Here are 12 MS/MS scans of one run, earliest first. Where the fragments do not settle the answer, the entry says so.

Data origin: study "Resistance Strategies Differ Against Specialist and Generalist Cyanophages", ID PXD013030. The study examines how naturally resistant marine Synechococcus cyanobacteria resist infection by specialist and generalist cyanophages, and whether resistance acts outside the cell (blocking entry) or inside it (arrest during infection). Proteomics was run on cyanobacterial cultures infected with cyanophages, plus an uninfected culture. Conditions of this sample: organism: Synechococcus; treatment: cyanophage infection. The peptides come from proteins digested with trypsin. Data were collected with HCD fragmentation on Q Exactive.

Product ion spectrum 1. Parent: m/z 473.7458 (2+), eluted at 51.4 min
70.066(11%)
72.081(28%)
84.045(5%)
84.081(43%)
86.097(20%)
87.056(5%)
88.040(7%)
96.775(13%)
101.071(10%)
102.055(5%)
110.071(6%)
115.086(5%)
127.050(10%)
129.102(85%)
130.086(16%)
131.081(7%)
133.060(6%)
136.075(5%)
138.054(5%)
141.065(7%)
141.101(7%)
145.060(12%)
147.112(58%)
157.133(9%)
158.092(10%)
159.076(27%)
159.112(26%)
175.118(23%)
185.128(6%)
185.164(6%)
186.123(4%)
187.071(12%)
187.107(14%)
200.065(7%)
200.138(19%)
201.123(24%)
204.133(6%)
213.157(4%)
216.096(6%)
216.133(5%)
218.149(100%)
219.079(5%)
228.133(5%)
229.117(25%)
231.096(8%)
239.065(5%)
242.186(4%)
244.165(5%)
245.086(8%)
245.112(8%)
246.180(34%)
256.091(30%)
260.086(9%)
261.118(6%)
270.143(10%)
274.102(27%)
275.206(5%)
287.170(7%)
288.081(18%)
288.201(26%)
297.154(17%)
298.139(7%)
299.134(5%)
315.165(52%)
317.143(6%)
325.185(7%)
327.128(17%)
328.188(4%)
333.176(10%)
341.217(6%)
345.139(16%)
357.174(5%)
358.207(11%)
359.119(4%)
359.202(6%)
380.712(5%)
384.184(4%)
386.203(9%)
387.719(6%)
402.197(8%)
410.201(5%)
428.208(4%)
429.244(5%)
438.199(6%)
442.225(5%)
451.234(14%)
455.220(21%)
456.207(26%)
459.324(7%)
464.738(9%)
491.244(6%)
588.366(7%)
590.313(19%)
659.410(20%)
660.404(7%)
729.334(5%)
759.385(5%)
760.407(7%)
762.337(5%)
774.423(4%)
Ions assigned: imm. E-H2O 84.045 | imm. K-NH3 84.081 | imm. L/I 86.097 | imm. D 88.040 | imm. E 102.055 | y1-H2O 129.102 | y1-NH3 130.086 | a1 145.060 | y1 147.112 | a2 260.086 | y2 275.206 | b2 288.081 | b3 359.119 | y7++ 387.719 | y4 459.324 | p-H2O++ 464.738 | y5 588.366 | y6 659.410 | y7 774.423
Top candidate: [Carbamidomethyl]-DDAEALKK, outside chance; or D[Carbamidomethyl]DAEALKK, outside chance

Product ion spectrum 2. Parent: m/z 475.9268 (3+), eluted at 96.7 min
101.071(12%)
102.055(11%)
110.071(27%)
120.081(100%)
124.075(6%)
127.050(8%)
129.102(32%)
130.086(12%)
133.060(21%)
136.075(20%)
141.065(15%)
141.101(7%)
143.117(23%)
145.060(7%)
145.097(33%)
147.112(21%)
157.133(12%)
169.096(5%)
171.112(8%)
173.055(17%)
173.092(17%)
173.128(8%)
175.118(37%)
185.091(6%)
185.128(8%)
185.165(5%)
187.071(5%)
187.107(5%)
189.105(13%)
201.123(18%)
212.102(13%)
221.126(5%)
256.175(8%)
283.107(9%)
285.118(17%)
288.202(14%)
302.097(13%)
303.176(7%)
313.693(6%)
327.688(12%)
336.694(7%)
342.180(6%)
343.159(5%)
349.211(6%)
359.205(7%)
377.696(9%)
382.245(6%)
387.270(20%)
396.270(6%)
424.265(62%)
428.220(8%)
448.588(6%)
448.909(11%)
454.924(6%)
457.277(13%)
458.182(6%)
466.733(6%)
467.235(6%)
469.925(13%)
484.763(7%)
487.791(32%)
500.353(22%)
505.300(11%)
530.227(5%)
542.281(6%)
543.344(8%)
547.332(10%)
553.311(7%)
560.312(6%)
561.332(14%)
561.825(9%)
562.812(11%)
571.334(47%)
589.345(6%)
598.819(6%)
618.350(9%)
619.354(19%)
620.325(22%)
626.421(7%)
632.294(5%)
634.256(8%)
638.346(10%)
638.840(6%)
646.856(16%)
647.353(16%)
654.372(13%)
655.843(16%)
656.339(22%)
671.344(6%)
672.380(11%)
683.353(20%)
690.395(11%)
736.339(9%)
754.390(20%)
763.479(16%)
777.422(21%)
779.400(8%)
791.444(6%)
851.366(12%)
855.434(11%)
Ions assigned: b2-NH3++ 120.081 | y1-H2O 129.102 | y1-NH3 130.086 | y1 147.112 | b2 256.175 | b6-H2O++ 327.688 | b6++ 336.694 | y5++ 342.180 | y6++ 377.696 | a4 396.270 | b4 424.265 | y7++ 428.220 | p-H2O+++ 469.925 | b9-NH3++ 484.763 | b5 571.334 | y5-CH4SO 619.354 | b6-H2O 654.372 | b6 672.380 | y5 683.353 | y6-CH4SO 690.395 | y6 754.390 | y7-CH4SO 791.444 | y7 855.434
Top candidate: RVPAFTAGK[Carbamidomethyl]M[Oxidation]FK, favoured

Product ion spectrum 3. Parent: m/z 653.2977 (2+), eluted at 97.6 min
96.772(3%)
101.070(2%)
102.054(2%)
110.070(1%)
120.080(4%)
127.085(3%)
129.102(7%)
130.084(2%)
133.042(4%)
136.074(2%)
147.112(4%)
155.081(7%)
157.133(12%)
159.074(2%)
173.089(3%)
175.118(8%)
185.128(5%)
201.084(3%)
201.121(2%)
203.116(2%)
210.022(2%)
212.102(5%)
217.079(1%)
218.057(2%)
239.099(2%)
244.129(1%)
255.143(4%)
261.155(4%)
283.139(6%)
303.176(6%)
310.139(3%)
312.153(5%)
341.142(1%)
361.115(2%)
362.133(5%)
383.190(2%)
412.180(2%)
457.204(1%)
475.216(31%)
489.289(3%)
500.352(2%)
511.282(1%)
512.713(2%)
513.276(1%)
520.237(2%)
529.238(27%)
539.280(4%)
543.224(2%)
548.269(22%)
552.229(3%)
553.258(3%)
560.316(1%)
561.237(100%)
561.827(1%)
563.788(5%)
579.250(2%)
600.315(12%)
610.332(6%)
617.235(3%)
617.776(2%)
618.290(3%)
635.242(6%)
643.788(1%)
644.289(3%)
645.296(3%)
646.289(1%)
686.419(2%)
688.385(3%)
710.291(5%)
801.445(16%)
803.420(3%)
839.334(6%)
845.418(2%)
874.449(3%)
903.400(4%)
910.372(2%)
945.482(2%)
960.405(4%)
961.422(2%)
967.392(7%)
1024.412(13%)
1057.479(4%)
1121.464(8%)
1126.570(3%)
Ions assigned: imm. E 102.054 | y1-H2O 129.102 | y1-NH3 130.084 | imm. C(cam) 133.042 | y1 147.112 | a2 173.089 | b2 201.084 | y2-NH3 244.129 | y2 261.155 | b3 361.115 | y10++ 553.258 | y11++ 617.776 | y5 618.290 | p-H2O++ 644.289 | y7 803.420 | y8 874.449 | y9 945.482
Top candidate: AEC[Carbamidomethyl]AAGKPEMNK, probable
Precursor error: -3.4 ppm | Bonds covered: 8 of 11 | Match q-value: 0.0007

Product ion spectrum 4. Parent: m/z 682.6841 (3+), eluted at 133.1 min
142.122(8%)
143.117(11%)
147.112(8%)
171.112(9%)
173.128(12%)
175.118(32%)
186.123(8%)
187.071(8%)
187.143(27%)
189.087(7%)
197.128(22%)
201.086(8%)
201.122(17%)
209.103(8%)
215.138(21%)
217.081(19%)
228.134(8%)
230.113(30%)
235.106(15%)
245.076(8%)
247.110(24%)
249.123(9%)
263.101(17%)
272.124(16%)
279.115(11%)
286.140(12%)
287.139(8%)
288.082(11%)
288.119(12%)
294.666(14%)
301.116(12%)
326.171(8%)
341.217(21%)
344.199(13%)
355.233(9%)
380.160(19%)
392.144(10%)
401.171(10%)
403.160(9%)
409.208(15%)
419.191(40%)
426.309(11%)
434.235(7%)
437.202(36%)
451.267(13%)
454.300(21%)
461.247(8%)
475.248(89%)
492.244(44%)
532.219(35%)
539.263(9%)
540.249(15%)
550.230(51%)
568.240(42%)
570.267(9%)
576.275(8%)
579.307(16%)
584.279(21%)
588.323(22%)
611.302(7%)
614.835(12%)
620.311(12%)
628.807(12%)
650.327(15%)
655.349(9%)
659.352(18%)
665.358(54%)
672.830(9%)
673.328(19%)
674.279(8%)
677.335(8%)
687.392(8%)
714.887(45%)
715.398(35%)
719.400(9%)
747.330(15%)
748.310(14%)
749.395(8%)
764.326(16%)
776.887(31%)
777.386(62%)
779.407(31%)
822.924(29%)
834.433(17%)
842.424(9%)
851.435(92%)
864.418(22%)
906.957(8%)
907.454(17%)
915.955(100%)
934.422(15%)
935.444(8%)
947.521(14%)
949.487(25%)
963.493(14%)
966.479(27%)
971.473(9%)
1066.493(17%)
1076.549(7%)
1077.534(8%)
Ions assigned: y1 175.118 | a2 187.143 | b2-H2O 197.128 | b2 215.138 | int. TEG 288.119 | b3-H2O 326.171 | y11++ 579.307 | y12++ 614.835 | y13++ 665.358 | y14++ 714.887 | y15++ 779.407 | y16++ 822.924 | y17-H2O++ 842.424 | y17++ 851.435 | y18-H2O++ 906.957 | y18-H2O++ iso1 907.454 | y18++ 915.955 | y19++ 966.479
Top candidate: LTEGSEVTANSMRPLAAAAR isolated at M+1, secure
Bonds covered: 10 of 19 | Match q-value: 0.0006

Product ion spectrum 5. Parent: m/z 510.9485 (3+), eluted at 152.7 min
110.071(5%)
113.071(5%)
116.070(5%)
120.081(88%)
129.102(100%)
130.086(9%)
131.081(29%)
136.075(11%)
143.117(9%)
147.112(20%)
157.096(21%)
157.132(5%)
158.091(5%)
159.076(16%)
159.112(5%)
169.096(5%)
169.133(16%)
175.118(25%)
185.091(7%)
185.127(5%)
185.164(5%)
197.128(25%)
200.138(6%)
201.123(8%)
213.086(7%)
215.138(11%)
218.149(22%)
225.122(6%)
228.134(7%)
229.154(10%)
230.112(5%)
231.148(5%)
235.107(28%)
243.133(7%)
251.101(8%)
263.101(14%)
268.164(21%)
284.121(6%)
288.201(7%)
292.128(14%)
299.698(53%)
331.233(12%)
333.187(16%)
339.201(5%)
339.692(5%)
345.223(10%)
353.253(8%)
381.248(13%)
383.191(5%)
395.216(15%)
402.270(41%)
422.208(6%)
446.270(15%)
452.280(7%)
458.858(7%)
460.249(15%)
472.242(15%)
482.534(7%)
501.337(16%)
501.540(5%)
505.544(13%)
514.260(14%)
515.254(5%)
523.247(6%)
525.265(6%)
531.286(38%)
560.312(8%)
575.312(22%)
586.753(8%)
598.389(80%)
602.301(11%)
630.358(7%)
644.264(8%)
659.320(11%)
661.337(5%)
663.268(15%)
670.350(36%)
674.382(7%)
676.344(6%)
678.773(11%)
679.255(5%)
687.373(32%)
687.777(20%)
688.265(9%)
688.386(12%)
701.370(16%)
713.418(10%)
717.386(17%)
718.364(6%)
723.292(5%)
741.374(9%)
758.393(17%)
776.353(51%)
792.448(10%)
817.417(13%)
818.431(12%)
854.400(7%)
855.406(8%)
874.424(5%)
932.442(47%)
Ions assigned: imm. F 120.081 | a2 129.102 | y1-NH3 130.086 | y1 147.112 | b2 157.096 | int. AI-CO 157.132 | int. PV-CO 169.133 | int. DP-CO 185.091 | int. AI 185.127 | int. PV 197.128 | y2-H2O 200.138 | y2-NH3 201.123 | int. DP 213.086 | y2 218.149 | int. DF-CO 235.107 | int. DF 263.101 | int. PVA 268.164 | y6++ 299.698 | y3 331.233 | int. PVAI 381.248 | int. DPVA 383.191 | y4 402.270 | y5 501.337 | int. IRED 514.260 | b9++ 515.254 | y6 598.389 | b6 670.350 | y12++ 687.373 | y7 713.418 | b7 817.417 | b8 932.442
Top candidate: GVIREDFDPVAIAK isolated at M+1, secure
Bonds covered: 9 of 13 | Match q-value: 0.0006

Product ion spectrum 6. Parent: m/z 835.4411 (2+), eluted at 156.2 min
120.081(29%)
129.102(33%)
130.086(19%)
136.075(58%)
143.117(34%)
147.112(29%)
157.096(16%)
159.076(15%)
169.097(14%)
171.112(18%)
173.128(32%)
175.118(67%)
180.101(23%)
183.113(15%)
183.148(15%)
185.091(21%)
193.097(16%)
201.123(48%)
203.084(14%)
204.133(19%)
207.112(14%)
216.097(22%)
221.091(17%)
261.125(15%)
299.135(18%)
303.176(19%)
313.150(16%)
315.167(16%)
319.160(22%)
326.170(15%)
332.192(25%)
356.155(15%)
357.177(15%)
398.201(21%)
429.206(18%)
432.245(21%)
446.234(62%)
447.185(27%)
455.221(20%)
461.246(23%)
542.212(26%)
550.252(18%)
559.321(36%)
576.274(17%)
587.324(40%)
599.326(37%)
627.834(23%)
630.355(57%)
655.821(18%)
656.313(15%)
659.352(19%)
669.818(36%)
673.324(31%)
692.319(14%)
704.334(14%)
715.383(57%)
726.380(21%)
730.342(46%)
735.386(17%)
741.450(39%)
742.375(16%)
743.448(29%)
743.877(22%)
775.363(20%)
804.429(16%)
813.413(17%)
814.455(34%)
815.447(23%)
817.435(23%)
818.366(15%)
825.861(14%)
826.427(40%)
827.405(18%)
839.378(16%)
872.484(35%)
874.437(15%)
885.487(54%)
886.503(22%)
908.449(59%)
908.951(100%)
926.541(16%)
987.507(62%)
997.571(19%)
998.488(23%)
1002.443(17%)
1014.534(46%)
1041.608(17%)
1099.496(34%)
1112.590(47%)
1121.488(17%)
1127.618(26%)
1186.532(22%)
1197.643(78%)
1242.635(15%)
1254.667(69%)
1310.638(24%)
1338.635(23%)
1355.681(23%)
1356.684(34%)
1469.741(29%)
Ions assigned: y1-H2O 129.102 | y1-NH3 130.086 | y1 147.112 | a2 173.128 | b2-H2O 183.113 | b2 201.123 | int. TGG 216.097 | int. GTGP 313.150 | b4 315.167 | int. PLD 326.170 | y3 332.192 | b5-H2O 398.201 | y4-NH3 429.206 | y4 446.234 | b6-H2O 455.221 | y5 559.321 | y11++ 599.326 | y12++ 627.834 | y6 630.355 | y15-H2O++ 726.380 | y15++ 735.386 | p-H2O++ 826.427 | y8 872.484 | y9 987.507 | y11 1197.643 | y12 1254.667 | y15 1469.741
Top candidate: VTGGTGPLDELAINGQK, secure
Precursor error: -0.4 ppm | Bonds covered: 11 of 16 | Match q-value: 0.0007

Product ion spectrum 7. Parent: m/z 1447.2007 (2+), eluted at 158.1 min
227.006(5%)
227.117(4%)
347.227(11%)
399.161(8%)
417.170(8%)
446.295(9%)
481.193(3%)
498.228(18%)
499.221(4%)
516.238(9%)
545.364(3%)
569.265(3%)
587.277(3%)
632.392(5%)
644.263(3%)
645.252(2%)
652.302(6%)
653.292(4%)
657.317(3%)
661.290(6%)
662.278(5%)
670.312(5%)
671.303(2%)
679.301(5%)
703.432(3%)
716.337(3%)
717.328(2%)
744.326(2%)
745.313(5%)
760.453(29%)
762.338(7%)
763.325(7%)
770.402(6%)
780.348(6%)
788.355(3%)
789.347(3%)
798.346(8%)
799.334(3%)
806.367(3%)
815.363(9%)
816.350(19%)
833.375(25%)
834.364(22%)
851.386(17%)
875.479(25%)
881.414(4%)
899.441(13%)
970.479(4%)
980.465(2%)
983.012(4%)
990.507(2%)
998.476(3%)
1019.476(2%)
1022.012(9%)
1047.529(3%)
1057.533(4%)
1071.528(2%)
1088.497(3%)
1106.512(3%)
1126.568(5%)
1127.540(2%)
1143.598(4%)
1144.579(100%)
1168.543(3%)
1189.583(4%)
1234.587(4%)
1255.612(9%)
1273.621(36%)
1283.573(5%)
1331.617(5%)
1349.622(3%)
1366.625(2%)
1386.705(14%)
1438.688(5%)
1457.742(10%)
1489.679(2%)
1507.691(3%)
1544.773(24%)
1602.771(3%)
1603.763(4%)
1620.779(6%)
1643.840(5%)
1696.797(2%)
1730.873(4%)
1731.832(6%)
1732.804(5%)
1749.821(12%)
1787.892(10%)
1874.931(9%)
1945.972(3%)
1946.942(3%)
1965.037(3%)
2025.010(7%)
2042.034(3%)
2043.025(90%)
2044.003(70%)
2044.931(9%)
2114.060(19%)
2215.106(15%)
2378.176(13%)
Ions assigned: y3 347.227 | b4-H2O 399.161 | b4 417.170 | y4 446.295 | b5-H2O 498.228 | b5 516.238 | y5 545.364 | y6 632.392 | b6-H2O 661.290 | b6-NH3 662.278 | b6 679.301 | y7 703.432 | y8 760.453 | b7-H2O 762.338 | b7-NH3 763.325 | b7 780.348 | b8-H2O 833.375 | b8-NH3 834.364 | b8 851.386 | y9 875.479 | y10 990.507 | b10 1019.476 | y22++ 1022.012 | y11 1047.529 | y23++ 1057.533 | b11-H2O 1088.497 | b11 1106.512 | y12-H2O 1126.568 | y12 1144.579 | y25++ 1189.583 | y13-H2O 1255.612 | y13 1273.621 | b14-H2O 1331.617 | b14 1349.622 | y14 1386.705 | p-NH3++ 1438.688 | y15 1457.742 | b16-H2O 1489.679 | b16 1507.691 | y16 1544.773 | b17-H2O 1602.771 | b17-NH3 1603.763 | b17 1620.779 | y17 1643.840 | y18 1730.873 | b18-NH3 1732.804 | b18 1749.821 | y19 1787.892 | y20 1874.931 | y21 1945.972 | y22-H2O 2025.010 | y22 2043.025 | y23 2114.060 | y24 2215.106 | y25 2378.176
Top candidate: SNNTVYTAPASGSVSAIEPGDN[Deamidated]GASVVTVK, secure
Precursor error: -4.2 ppm | Bonds covered: 24 of 29 | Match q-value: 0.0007

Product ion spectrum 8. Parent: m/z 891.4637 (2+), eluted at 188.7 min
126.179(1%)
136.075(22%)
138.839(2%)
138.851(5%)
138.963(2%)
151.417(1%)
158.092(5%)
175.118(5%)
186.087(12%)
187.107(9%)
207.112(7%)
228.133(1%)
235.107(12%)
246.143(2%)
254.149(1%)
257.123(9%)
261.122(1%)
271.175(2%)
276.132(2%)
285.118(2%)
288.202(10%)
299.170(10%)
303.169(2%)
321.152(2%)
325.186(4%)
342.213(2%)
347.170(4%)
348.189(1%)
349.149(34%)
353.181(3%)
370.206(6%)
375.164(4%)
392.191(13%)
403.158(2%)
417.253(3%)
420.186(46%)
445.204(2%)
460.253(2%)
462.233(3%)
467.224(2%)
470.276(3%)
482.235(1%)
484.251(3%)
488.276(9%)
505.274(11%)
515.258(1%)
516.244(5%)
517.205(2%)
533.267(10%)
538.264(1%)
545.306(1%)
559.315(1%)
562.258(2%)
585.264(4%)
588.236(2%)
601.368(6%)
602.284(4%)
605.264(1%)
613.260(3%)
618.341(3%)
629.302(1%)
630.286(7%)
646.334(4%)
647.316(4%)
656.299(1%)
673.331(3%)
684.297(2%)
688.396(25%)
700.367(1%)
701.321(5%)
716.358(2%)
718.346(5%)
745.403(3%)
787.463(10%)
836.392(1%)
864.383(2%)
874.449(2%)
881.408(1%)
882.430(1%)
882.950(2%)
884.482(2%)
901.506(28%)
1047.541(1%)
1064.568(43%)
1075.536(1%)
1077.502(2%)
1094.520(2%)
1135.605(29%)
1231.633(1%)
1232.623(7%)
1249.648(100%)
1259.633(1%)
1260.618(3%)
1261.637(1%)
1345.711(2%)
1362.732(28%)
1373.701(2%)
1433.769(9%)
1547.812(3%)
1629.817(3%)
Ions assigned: y1-NH3 158.092 | y1 175.118 | a3 271.175 | b3 299.170 | y3 347.170 | y5-H2O 515.258 | y5-NH3 516.244 | y5 533.267 | b6-H2O 646.334 | b6-NH3 647.316 | y9-H2O 884.482 | b12-NH3 1231.633 | y12 1232.623 | y13 1345.711
Top candidate: IANHLDSQGIKAVSDGR isolated at M+1, outside chance

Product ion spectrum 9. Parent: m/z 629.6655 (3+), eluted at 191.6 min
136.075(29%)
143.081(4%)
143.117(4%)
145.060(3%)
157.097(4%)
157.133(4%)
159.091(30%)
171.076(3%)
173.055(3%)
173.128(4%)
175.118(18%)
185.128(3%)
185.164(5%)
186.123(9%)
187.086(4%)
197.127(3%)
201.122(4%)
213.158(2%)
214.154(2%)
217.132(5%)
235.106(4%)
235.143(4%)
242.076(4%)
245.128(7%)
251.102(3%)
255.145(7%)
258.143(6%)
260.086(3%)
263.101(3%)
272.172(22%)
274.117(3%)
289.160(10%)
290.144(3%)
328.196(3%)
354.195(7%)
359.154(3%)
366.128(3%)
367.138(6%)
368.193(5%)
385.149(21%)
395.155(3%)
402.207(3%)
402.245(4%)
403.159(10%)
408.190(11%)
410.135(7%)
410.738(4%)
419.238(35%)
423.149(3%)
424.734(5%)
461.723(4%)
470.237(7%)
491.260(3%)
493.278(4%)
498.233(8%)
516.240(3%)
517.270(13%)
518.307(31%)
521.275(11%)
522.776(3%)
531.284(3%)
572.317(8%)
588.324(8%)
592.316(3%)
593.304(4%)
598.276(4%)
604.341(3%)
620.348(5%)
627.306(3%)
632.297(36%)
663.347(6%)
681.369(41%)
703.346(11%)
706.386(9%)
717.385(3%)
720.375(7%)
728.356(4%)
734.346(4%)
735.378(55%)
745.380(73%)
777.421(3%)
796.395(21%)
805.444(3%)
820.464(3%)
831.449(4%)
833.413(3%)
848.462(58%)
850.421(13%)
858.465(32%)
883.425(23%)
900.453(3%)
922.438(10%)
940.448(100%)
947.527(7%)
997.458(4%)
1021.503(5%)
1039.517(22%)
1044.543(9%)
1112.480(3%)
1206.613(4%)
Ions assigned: imm. Y 136.075 | b2 143.081 | int. GS 145.060 | int. VG 157.097 | y1 175.118 | int. LV-CO 185.164 | int. GK 186.123 | int. LV 213.158 | int. PF-CO 217.132 | int. GSD-H2O 242.076 | int. PF 245.128 | y2-NH3 255.145 | int. GSD 260.086 | y2 272.172 | b4 328.196 | int. VGSD 359.154 | int. SDY 366.128 | b7++ 368.193 | int. PFY 408.190 | y3 419.238 | int. GSDY 423.149 | b8++ 424.734 | y8-H2O++ 461.723 | y4 518.307 | int. PFYL 521.275 | b6 572.317 | y5 681.369 | b7 735.378 | y6 796.395 | a8 820.464 | b8 848.462 | y7 883.425 | y8-H2O 922.438 | y8 940.448 | b9 947.527 | y9-H2O 1021.503 | y9 1039.517 | b12 1206.613
Top candidate: AAGKPFYLVGSDYVFPR, secure
Precursor error: +1.1 ppm | Bonds covered: 13 of 16 | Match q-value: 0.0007

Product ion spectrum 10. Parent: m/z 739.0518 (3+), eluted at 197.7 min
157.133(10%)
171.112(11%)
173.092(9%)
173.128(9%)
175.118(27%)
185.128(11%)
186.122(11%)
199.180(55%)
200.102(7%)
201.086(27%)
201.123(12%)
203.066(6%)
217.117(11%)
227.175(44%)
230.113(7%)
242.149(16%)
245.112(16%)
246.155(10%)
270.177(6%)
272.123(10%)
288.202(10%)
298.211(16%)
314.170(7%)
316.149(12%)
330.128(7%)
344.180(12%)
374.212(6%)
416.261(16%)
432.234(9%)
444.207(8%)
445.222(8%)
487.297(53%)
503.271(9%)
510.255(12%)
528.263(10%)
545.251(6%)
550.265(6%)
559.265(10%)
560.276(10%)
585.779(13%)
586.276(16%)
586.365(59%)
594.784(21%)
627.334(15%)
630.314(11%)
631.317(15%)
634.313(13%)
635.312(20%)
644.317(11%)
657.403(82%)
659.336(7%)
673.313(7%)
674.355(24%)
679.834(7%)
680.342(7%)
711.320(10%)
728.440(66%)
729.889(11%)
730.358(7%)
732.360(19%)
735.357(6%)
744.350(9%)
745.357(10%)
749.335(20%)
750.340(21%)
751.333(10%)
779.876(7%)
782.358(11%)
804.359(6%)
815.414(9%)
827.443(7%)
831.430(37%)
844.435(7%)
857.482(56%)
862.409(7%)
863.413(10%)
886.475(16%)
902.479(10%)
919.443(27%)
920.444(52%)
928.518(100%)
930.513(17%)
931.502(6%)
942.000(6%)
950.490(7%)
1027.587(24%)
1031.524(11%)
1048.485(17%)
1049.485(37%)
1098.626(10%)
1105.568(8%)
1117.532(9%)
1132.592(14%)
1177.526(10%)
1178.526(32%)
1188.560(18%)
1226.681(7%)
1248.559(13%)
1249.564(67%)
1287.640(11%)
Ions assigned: int. AV 171.112 | int. AE-CO 173.092 | y1 175.118 | int. QA 200.102 | int. AE 201.086 | b2 203.066 | int. QT 230.113 | int. LQ 242.149 | int. AEA 272.123 | y2 288.202 | b3 316.149 | y3 416.261 | b4 444.207 | int. QMK[Carbamidomethyl] 445.222 | y4 487.297 | b5 545.251 | b9-H2O++ 550.265 | b9++ 559.265 | b10-H2O++ 585.779 | b10-NH3++ 586.276 | y5 586.365 | b10++ 594.784 | b11-H2O++ 635.312 | b11++ 644.317 | y6 657.403 | b6 673.313 | b12++ 679.834 | b12++ iso1 680.342 | y7 728.440 | b13-H2O++ 735.357 | b13++ 744.350 | b14++ 779.876 | b7 804.359 | y15-NH3++ 827.443 | y8 857.482 | y16++ 886.475 | y9 928.518 | y17-NH3++ 942.000 | y10 1027.587 | y11 1098.626 | b9 1117.532 | b10 1188.560 | y12 1226.681 | b11 1287.640
Top candidate: SDLQTQMK[Carbamidomethyl]QAVAEAAVAQIR, probable; or SDLQTQM[Carbamidomethyl]KQAVAEAAVAQIR, outside chance
Precursor error: -4.1 ppm | Bonds covered: 18 of 19 | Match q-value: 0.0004

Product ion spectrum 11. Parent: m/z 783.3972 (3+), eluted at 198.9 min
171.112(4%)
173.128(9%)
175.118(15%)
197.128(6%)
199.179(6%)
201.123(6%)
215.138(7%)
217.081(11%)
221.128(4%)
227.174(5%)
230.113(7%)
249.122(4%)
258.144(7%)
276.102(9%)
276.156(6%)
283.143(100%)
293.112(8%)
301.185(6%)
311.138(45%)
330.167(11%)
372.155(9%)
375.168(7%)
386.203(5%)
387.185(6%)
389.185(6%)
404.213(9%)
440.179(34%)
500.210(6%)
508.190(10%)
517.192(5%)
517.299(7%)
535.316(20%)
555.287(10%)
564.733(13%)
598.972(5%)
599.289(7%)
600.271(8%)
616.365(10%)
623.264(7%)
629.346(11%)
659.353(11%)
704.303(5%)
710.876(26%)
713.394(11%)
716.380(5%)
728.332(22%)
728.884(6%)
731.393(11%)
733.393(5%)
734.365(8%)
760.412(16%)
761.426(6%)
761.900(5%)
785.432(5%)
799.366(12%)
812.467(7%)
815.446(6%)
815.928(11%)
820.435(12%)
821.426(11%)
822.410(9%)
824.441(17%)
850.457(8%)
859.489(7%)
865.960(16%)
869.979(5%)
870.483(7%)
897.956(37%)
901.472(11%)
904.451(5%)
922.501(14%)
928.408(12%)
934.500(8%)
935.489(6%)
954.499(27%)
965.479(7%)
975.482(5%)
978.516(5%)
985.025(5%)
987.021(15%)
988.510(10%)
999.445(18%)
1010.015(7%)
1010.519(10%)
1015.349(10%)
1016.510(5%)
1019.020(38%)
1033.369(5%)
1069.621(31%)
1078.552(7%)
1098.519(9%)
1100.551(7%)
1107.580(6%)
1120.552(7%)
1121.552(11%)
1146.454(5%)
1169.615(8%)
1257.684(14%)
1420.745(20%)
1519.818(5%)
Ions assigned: y2-H2O 258.144 | int. M[Oxidation]Q 276.102 | y2 276.156 | a2 283.143 | int. YE 293.112 | b2 311.138 | int. M[Oxidation]QV 375.168 | y3-H2O 386.203 | y3-NH3 387.185 | int. IM[Oxidation]Q 389.185 | y3 404.213 | b3 440.179 | y4 517.299 | y9++ 535.316 | y5 616.365 | y11++ 629.346 | y12++ 710.876 | y6 731.393 | y13++ 760.412 | y14-NH3++ 815.928 | y14++ 824.441 | y7 859.489 | y15-CH4SO++ 865.960 | y15++ 897.956 | y16-CH4SO++ 922.501 | y16++ 954.499 | y17-CH4SO++ 987.021 | y17-H2O++ 1010.015 | y17-H2O++ iso1 1010.519 | y17++ 1019.020 | y9 1069.621 | y18++ 1100.551 | y11 1257.684 | y12 1420.745 | y13 1519.818
Top candidate: FYEIM[Oxidation]QVYGMPLKDVIQEK isolated at M+1, secure
Bonds covered: 15 of 18 | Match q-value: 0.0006

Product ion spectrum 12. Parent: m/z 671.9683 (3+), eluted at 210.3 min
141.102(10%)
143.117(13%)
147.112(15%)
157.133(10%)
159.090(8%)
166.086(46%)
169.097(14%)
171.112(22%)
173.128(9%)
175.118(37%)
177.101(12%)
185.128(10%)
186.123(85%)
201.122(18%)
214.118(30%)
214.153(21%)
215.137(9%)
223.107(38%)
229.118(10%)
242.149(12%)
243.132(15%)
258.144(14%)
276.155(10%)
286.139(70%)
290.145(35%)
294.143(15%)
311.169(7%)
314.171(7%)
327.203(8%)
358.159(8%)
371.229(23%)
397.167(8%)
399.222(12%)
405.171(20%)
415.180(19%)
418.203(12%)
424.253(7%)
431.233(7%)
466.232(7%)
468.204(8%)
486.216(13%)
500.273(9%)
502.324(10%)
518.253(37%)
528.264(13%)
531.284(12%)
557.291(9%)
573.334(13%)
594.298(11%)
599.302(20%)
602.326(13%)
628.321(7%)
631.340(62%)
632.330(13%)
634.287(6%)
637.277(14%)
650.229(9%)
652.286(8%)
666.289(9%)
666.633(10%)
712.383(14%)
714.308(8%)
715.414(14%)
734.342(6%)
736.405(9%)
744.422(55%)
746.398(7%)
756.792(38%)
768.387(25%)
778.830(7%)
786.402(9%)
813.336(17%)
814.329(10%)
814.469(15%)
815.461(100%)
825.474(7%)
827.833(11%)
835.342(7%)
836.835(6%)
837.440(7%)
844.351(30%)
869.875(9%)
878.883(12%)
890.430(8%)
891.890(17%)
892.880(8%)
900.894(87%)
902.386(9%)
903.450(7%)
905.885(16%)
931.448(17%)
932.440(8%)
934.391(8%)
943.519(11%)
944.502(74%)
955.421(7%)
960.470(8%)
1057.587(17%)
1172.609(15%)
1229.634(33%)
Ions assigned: y1 147.112 | a2 186.123 | b2 214.118 | y2-H2O 258.144 | y2 276.155 | b3 327.203 | int. EDL 358.159 | y3-H2O 371.229 | y4 502.324 | p-NH3+++ 666.289 | y12++ 714.308 | y6 746.398 | y13++ 778.830 | y14-H2O++ 835.342 | y14++ 844.351 | y15-H2O++ 891.890 | y15++ 900.894
Top candidate: NVLMETIAENDEDLIEK with a calcium ion in place of two protons (+37.947 Da) (unlocalised), probable